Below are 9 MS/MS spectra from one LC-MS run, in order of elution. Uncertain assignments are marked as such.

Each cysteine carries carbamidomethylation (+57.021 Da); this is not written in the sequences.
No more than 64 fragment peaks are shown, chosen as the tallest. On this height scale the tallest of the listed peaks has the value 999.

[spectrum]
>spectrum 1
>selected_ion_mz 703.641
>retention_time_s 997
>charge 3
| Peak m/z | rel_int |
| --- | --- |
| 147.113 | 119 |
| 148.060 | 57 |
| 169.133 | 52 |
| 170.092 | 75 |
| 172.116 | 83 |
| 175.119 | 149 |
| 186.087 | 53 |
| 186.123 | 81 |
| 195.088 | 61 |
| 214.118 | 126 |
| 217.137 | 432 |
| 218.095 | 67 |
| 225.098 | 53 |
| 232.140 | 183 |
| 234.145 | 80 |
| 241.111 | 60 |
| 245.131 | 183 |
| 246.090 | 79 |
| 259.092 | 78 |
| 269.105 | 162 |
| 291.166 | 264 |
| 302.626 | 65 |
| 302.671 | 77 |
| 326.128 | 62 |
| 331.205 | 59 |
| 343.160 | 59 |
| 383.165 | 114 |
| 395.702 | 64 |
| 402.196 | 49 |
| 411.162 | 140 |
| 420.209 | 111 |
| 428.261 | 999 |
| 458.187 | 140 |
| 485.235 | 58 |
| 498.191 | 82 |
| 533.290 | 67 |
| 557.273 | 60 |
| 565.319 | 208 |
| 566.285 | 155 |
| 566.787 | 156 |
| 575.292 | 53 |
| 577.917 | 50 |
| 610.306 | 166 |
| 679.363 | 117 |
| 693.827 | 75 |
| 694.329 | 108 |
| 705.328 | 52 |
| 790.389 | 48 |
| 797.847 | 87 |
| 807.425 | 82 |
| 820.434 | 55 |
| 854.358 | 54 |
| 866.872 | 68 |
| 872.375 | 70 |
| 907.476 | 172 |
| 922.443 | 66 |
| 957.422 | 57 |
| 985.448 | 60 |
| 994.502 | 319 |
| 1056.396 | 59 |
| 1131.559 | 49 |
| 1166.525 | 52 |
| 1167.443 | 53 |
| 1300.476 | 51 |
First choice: unassigned

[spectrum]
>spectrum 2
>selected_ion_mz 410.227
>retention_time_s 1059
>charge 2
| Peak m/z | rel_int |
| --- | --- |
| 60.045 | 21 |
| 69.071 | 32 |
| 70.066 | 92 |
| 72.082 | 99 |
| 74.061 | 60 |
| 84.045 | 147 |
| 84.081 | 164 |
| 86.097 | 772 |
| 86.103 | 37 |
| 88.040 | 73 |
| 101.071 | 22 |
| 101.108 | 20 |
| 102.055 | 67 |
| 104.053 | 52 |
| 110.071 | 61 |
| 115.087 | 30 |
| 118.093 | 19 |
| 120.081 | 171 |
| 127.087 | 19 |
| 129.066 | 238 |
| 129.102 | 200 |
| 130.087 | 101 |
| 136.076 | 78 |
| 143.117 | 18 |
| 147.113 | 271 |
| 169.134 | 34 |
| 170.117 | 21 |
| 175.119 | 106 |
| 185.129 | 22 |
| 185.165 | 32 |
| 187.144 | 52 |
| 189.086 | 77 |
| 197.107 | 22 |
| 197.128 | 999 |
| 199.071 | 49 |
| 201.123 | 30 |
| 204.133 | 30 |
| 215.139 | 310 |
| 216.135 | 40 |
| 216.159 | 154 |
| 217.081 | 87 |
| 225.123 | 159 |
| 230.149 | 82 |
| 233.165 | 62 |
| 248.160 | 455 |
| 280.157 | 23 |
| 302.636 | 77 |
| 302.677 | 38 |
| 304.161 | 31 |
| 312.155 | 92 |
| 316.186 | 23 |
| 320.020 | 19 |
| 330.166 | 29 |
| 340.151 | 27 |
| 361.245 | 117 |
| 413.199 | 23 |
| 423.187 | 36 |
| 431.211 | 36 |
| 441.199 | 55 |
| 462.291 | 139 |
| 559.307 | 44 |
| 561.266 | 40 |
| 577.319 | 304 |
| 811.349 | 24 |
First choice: none found

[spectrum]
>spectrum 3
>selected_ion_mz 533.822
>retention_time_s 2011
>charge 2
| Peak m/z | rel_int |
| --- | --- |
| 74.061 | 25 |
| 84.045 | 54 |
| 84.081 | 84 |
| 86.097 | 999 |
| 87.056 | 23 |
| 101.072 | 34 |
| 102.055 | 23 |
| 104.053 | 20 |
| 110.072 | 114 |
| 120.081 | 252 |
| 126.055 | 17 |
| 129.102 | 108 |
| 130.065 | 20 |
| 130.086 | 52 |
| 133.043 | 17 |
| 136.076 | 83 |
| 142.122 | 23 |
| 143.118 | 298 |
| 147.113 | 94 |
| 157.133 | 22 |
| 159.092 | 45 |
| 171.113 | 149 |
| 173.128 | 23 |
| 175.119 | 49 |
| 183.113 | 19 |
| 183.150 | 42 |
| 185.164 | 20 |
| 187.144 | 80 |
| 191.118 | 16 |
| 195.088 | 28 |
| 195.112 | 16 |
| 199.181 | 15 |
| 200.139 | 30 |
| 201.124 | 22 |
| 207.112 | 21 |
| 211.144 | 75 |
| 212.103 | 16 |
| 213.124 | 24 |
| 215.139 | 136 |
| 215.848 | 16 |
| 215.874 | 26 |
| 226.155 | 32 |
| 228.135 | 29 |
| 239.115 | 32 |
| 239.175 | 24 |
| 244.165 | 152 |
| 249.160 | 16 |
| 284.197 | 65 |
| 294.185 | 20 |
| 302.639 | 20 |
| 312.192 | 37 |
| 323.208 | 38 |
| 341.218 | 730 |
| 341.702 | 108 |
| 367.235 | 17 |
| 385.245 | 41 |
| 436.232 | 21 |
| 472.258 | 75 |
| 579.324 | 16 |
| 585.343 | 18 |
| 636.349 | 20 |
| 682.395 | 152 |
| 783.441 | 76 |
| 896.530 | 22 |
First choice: no confident match

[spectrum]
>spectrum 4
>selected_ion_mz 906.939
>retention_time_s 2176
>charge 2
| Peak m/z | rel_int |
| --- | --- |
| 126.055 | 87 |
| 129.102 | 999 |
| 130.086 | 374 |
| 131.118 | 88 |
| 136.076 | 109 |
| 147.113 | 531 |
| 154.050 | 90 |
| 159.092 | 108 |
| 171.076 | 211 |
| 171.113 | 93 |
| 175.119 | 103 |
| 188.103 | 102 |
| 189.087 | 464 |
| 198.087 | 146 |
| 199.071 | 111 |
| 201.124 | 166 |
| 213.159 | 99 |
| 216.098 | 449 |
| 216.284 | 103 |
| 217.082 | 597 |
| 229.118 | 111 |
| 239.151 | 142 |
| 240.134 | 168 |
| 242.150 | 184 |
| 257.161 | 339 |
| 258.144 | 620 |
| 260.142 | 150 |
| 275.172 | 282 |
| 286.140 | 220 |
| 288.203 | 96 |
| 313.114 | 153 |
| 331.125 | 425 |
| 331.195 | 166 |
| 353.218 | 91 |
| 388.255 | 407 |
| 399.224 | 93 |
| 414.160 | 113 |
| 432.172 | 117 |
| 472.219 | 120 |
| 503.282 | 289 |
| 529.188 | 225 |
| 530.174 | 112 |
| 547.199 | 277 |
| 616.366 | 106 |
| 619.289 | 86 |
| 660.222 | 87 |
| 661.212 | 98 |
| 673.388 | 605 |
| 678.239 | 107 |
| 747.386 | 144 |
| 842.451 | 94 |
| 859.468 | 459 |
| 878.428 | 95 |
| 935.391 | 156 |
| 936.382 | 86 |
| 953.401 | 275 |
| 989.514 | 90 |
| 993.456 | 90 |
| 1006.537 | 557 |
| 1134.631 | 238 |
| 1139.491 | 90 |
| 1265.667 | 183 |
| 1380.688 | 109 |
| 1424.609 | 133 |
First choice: no peptide assigned

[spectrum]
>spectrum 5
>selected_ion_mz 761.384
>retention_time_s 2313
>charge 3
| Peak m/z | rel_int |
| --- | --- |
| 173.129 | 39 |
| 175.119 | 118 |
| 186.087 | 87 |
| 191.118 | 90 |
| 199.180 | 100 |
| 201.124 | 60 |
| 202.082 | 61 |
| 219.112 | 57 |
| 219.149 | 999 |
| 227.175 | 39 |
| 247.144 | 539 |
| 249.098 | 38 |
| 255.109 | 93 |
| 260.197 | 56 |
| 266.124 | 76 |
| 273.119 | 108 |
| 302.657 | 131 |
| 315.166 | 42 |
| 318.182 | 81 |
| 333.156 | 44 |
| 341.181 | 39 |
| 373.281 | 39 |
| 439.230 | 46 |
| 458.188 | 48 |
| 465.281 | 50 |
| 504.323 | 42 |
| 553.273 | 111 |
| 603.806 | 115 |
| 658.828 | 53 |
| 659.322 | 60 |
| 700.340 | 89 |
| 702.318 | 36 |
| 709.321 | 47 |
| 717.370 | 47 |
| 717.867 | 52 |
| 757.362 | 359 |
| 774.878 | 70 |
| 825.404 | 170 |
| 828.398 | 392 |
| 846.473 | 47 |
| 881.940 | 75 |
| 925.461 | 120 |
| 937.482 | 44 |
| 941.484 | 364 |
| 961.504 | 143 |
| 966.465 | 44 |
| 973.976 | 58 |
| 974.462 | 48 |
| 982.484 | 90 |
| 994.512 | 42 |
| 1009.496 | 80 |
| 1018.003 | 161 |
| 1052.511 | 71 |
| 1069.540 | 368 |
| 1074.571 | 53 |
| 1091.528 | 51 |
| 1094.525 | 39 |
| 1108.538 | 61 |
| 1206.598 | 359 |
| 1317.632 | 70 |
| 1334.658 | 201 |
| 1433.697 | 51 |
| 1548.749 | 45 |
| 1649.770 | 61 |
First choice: no peptide assigned
Seems to contain ions of: IITHPNFNGNTLDNDIMLIK, charge 3, m/z 761.73; its peaks: b2 227.18, y2 260.20, y3 373.28, b4 465.28, y4 504.32, y7 846.47, y8 961.50, b9 994.51

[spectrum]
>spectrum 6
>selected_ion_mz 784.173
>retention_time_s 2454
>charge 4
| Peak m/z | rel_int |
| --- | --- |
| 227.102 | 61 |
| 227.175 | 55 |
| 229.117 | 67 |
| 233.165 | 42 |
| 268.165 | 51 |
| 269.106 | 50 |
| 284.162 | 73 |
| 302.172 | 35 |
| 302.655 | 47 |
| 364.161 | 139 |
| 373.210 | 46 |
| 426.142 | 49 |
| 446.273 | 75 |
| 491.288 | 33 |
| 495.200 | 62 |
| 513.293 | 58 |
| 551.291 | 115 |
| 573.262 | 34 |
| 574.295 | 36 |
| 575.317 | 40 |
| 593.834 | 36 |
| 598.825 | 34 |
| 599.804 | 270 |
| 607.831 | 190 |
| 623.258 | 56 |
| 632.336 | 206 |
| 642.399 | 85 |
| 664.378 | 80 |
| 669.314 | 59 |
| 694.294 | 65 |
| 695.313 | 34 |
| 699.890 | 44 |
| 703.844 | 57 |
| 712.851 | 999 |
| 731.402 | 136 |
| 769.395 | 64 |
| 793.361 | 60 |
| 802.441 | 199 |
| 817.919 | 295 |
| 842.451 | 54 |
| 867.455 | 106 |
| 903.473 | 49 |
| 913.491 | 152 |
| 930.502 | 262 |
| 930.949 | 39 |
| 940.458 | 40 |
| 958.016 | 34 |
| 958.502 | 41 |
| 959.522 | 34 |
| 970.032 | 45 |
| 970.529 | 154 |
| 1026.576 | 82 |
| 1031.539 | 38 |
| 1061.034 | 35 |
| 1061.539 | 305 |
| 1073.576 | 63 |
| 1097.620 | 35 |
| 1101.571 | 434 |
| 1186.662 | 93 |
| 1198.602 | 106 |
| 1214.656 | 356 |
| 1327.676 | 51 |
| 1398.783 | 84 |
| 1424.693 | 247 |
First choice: unidentified

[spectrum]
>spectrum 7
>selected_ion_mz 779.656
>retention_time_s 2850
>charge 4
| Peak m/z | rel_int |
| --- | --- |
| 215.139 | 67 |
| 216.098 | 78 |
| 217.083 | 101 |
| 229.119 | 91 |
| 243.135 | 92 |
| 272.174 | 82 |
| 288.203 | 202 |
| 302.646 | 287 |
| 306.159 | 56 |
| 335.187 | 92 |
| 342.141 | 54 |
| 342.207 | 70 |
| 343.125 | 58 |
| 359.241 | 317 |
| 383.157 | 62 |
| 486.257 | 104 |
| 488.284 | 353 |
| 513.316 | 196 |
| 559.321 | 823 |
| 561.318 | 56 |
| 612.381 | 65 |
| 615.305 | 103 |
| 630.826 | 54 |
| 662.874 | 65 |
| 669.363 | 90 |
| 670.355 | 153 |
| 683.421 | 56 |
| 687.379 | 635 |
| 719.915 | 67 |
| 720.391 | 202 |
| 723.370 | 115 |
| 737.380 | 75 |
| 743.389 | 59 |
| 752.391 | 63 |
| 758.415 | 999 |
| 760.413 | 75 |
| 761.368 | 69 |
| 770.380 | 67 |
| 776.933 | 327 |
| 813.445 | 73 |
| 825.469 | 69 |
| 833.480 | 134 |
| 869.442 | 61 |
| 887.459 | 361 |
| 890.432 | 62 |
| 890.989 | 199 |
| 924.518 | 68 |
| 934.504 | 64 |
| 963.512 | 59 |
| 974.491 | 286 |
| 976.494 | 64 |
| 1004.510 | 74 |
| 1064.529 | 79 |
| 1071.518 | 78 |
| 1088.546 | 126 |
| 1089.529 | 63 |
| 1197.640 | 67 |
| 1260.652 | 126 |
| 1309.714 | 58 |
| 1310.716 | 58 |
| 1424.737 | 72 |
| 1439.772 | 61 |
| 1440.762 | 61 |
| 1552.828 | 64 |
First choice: unassigned

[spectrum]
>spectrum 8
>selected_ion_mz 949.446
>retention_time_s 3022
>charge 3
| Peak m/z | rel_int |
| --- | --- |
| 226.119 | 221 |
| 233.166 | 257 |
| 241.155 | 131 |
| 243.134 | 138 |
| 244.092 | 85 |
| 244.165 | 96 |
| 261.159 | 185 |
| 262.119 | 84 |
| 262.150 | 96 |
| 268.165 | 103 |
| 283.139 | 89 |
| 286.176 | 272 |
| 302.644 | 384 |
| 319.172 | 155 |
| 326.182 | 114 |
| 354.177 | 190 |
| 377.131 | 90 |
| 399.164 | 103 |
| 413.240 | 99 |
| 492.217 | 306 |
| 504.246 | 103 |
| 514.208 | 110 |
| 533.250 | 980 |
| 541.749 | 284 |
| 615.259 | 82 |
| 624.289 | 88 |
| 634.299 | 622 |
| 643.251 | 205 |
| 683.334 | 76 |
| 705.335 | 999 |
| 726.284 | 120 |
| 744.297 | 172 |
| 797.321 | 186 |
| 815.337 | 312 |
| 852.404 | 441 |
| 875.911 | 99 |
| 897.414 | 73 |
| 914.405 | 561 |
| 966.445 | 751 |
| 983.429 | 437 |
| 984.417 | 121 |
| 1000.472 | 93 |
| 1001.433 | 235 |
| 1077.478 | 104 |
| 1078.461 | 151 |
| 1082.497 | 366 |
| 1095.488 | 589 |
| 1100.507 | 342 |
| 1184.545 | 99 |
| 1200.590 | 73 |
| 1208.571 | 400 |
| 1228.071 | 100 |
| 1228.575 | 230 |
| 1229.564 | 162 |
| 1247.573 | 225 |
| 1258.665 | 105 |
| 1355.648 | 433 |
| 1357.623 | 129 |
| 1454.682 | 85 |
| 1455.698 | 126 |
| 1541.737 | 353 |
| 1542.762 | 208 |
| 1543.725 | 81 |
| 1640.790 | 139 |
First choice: no peptide assigned

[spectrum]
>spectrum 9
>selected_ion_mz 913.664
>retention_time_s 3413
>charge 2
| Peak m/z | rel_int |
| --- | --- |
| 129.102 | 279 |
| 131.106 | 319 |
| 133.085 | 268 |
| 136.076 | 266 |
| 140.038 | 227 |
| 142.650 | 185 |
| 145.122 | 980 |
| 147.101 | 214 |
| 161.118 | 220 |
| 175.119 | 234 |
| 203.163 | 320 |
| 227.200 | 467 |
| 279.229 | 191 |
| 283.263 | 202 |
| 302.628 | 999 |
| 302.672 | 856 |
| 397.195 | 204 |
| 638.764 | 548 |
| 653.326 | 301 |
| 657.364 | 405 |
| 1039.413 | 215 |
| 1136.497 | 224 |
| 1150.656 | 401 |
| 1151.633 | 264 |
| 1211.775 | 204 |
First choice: unassigned

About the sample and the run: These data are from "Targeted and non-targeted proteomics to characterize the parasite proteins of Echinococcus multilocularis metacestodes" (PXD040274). Sample species: Echinococcus multilocularis. Digestion: trypsin. Fragmentation by HCD.